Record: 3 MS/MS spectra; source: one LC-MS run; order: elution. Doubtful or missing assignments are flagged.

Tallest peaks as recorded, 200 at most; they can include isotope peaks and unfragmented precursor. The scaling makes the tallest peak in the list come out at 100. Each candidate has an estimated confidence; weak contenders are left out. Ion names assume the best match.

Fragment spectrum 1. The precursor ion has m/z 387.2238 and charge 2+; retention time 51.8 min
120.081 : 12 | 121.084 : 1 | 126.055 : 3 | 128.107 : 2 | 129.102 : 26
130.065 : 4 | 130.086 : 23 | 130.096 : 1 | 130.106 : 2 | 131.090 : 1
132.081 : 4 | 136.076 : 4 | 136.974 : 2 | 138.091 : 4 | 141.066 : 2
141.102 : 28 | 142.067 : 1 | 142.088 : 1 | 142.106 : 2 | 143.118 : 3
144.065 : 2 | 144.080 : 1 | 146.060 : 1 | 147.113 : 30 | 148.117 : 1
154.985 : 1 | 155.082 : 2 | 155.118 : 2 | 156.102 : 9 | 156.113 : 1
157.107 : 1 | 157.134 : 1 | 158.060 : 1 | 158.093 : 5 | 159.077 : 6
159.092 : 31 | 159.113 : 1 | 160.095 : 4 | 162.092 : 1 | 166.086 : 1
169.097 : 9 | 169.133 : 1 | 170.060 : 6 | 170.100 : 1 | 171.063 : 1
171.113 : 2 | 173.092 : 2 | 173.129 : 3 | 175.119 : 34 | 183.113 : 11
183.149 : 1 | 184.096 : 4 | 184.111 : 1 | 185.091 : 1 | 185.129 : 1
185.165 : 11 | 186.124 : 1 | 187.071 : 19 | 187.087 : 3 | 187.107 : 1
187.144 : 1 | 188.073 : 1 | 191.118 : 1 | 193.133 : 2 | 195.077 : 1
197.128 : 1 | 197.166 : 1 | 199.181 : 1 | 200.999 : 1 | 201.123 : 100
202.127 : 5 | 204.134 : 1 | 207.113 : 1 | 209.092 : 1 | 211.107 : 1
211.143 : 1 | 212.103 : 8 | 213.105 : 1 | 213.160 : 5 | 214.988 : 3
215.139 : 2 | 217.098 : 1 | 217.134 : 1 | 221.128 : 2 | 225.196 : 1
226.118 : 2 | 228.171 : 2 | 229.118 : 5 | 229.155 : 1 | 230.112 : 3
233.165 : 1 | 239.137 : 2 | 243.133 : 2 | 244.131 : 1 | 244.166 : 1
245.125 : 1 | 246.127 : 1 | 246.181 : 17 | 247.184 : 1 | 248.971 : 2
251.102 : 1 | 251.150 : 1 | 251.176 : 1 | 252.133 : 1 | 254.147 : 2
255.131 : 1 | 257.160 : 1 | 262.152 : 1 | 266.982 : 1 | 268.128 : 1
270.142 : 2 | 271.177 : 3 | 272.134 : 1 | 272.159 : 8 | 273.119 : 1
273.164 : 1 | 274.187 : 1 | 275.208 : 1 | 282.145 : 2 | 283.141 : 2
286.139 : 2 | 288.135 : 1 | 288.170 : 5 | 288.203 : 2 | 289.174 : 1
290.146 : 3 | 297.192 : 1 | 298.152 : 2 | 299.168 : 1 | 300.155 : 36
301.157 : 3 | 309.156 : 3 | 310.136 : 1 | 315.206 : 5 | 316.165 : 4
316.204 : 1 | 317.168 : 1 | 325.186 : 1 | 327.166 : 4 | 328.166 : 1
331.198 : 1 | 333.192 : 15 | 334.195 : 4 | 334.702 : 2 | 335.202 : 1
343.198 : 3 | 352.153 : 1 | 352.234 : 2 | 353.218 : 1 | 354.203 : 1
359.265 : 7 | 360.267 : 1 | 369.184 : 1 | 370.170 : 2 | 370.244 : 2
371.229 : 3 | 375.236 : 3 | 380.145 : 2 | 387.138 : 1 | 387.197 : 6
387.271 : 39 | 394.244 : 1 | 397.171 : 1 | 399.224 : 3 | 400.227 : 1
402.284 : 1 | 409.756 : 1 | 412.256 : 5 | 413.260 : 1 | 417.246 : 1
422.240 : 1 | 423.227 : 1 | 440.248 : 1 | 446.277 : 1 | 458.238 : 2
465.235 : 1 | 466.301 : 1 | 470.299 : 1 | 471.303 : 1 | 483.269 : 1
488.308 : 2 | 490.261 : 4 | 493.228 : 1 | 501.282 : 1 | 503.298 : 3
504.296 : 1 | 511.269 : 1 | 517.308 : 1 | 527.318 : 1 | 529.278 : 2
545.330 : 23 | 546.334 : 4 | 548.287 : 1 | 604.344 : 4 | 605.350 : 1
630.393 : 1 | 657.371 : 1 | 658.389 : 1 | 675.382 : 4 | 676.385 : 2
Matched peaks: 147.113 [y(1) +K]; 246.181 [y(2) +V]; 359.265 [y(3) +L]; 488.308 [y(4) +E]; 545.330 [y(5) +G]; 229.118 [b(2) +DL]; 286.139 [b(3) +G]; 129.102 [y(1)-H2O]; 130.086 [y(1)-NH3]; 228.171 [y(2)-H2O]; 229.155 [y(2)-NH3]; 470.299 [y(4)-H2O]; 527.318 [y(5)-H2O]; 211.107 [b(2)-H2O]; 268.128 [b(3)-H2O]; 397.171 [b(4)-H2O]; 201.123 [a(2)]; 282.145 [internal LGE-H2O]; 300.155 [internal LGE]; 399.224 [internal GELV]; 131.090 [y(1)-NH3+i]; 148.117 [y(1)+i]; 202.127 [a(2)+i]; 247.184 [y(2)+i]; 301.157 [internal LGE+i]; 360.267 [y(3)+i]; 400.227 [internal GELV+i]; 546.334 [y(5)+i]
Candidate: DLGELVK, fair

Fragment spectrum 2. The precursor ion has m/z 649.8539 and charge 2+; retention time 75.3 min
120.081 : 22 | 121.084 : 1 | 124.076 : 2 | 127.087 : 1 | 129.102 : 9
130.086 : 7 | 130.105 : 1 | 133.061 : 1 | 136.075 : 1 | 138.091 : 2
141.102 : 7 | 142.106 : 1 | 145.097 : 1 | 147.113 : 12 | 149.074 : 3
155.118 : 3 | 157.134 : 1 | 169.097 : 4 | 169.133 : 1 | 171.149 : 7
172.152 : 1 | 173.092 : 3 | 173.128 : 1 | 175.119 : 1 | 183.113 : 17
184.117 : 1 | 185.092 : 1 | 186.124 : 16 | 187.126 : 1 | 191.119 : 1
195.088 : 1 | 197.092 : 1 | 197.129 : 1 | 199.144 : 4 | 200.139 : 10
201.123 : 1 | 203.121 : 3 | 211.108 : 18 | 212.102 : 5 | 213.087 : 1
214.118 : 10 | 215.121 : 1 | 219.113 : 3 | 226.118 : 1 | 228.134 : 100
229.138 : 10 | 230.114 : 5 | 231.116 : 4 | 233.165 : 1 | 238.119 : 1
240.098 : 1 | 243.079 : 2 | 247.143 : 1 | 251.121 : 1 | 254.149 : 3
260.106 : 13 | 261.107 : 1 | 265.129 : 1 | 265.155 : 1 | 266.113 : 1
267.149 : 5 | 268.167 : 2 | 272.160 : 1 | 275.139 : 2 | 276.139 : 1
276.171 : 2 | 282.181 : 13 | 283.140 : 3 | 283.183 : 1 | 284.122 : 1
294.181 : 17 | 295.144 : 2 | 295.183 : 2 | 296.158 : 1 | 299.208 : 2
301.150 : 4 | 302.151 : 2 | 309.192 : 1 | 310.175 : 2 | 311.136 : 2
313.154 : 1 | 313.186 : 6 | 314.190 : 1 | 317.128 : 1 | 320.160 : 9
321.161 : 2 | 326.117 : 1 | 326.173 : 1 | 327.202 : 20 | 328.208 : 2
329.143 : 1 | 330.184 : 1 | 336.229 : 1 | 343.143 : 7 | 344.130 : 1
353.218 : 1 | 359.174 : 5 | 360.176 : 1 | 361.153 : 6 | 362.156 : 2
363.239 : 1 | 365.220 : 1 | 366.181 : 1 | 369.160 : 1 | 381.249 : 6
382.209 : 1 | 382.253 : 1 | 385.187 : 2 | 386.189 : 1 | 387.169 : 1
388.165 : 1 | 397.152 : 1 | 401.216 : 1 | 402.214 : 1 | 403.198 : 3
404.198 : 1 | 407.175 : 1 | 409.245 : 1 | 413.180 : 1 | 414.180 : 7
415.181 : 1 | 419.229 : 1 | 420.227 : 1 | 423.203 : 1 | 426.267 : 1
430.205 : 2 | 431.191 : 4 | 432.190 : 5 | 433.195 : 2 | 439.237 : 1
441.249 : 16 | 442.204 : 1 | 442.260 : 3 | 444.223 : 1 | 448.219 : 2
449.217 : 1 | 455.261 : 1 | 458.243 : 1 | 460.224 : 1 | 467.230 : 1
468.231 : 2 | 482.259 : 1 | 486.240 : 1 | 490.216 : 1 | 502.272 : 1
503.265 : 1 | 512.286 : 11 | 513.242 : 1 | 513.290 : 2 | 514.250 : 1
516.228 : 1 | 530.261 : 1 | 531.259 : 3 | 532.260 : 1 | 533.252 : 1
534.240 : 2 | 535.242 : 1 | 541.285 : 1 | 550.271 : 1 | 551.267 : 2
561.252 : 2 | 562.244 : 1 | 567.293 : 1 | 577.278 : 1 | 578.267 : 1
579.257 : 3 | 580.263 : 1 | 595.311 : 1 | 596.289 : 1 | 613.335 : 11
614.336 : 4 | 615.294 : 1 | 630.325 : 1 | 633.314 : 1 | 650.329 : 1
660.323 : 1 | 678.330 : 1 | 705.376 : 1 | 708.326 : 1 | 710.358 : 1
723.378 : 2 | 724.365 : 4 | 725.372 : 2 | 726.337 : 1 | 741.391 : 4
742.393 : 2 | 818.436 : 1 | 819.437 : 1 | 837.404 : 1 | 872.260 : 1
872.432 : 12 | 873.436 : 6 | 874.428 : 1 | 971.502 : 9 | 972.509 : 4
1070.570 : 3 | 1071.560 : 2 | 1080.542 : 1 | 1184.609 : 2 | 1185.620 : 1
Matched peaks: 147.113 [y(1) +K]; 294.181 [y(2) +F]; 441.249 [y(3) +F]; 512.286 [y(4) +A]; 613.335 [y(5) +T]; 741.391 [y(6) +Q]; 872.432 [y(7) +M]; 971.502 [y(8) +V]; 1070.570 [y(9) +V]; 1184.609 [y(10) +N]; 228.134 [b(2) +IN]; 327.202 [b(3) +V]; 426.267 [b(4) +V]; 129.102 [y(1)-H2O]; 130.086 [y(1)-NH3]; 276.171 [y(2)-H2O]; 723.378 [y(6)-H2O]; 724.365 [y(6)-NH3]; 211.108 [b(2)-NH3]; 309.192 [b(3)-H2O]; 310.175 [b(3)-NH3]; 409.245 [b(4)-NH3]; 200.139 [a(2)]; 299.208 [a(3)]; 145.097 [internal TA-CO]; 171.149 [internal VV-CO]; 173.092 [internal TA]; 186.124 [internal NV-CO]; 191.119 [internal AF-CO]; 199.144 [internal VV]; 203.121 [internal VM-CO]; 212.102 [internal QT-H2O]; 214.118 [internal NV]; 219.113 [internal AF]; 230.114 [internal QT]; 231.116 [internal VM]; 260.106 [internal MQ]; 267.149 [internal FF-CO]; 283.140 [internal QTA-H2O]; 295.144 [internal FF]; 301.150 [internal QTA]; 302.151 [internal TAF-H2O]; 313.186 [internal NVV]; 320.160 [internal TAF]; 330.184 [internal VVM]; 343.143 [internal MQT-H2O]; 359.174 [internal VMQ]; 361.153 [internal MQT]; 366.181 [internal AFF]; 432.190 [internal MQTA]; 448.219 [internal QTAF]; 458.243 [internal VVMQ]; 460.224 [internal VMQT]; 467.230 [internal TAFF]; 120.081 [Imm-F]; 121.084 [Imm-F+i]; 130.105 [y(1)-H2O+i]; 172.152 [internal VV-CO+i]; 187.126 [internal NV-CO+i]; 215.121 [internal NV+i]; 229.138 [b(2)+i]; 261.107 [internal MQ+i]; 295.183 [y(2)+i]; 314.190 [internal NVV+i]; 321.161 [internal TAF+i]; 328.208 [b(3)+i]; 360.176 [internal VMQ+i]; 362.156 [internal MQT+i]; 433.195 [internal MQTA+i]; 513.290 [y(4)+i]; 614.336 [y(5)+i]; 725.372 [y(6)-NH3+i]; 742.393 [y(6)+i]; 873.436 [y(7)+i]; 972.509 [y(8)+i]; 1185.620 [y(10)+i]
Candidate: INVVMQTAFFK picked at isotope +1, good
Calculated monoisotopic mass: 1296.6900 Da; Cleavages seen: 10 of 10

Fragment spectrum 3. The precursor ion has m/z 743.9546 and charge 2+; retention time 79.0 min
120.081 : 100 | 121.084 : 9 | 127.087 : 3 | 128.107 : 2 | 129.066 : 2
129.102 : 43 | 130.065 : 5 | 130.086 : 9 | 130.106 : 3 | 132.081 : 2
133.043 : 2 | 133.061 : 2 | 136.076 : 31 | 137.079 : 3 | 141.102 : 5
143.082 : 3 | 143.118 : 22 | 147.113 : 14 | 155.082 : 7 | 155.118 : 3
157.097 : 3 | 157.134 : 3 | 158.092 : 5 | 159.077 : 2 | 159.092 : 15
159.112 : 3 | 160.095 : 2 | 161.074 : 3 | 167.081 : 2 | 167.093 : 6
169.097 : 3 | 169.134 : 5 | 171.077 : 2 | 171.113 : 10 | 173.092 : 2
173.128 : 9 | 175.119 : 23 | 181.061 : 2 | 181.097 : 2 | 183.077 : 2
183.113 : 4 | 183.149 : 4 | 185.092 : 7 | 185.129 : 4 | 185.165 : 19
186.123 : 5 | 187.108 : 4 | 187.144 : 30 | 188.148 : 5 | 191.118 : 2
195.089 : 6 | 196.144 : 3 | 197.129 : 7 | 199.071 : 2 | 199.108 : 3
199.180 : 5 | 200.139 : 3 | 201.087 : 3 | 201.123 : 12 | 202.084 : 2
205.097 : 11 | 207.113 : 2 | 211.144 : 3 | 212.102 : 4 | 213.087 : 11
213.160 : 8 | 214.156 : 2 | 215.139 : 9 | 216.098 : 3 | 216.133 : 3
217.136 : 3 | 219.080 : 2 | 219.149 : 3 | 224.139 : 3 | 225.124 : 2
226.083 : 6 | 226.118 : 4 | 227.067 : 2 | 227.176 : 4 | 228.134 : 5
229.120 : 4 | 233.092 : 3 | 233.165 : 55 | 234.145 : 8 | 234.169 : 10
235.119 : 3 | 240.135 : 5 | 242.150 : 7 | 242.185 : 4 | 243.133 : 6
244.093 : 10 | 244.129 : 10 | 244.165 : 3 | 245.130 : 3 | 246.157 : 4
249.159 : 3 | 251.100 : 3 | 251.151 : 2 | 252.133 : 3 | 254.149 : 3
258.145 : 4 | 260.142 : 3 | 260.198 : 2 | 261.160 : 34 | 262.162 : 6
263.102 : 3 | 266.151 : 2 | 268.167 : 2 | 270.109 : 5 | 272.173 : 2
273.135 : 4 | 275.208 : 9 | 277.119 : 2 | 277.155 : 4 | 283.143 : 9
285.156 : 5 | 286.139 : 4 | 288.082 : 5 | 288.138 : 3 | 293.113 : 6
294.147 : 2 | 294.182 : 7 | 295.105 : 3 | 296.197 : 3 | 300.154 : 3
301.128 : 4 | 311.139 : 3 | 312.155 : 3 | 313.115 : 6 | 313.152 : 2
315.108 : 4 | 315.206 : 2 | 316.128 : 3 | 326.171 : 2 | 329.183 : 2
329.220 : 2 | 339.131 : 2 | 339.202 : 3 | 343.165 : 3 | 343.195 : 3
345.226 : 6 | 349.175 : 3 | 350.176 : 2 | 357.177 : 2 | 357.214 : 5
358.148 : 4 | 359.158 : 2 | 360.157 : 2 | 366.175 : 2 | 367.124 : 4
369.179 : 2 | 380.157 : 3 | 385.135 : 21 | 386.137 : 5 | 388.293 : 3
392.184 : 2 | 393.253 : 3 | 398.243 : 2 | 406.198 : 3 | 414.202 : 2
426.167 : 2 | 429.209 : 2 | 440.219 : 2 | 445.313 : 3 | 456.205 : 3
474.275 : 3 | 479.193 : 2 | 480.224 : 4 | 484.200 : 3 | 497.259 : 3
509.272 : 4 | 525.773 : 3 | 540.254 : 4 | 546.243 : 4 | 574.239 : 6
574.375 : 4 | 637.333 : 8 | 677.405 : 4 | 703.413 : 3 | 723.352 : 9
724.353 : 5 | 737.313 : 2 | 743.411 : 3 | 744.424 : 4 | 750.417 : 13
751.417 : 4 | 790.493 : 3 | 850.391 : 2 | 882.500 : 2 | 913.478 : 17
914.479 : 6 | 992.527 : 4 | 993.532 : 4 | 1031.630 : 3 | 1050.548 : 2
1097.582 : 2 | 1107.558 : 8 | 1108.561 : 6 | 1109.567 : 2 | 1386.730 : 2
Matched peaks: 147.113 [y(1) +K]; 294.182 [y(2) +F]; 393.253 [y(3) +V]; 677.405 [y(6) +GNI]; 790.493 [y(7) +L]; 1031.630 [y(9) +LQ]; 213.160 [b(2) +VI]; 357.214 [b(4) +SG]; 129.102 [y(1)-H2O]; 130.086 [y(1)-NH3]; 277.155 [y(2)-NH3]; 339.202 [b(4)-H2O]; 185.165 [a(2)]; 329.220 [a(4)]; 226.118 [internal SGV-H2O]; 240.135 [internal ISG-H2O]; 244.129 [internal SGV]; 258.145 [internal ISG]; 285.156 [internal LGN]; 398.243 [internal GVLQ]; 474.275 [internal NIVF]; 120.081 [Imm-F]; 121.084 [Imm-F+i]; 130.106 [y(1)-H2O+i]; 245.130 [internal SGV+i]
Candidate: VISGVLQLGNIVFK, tentative

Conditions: Protein digestion was performed with trypsin. The instrument was Q Exactive.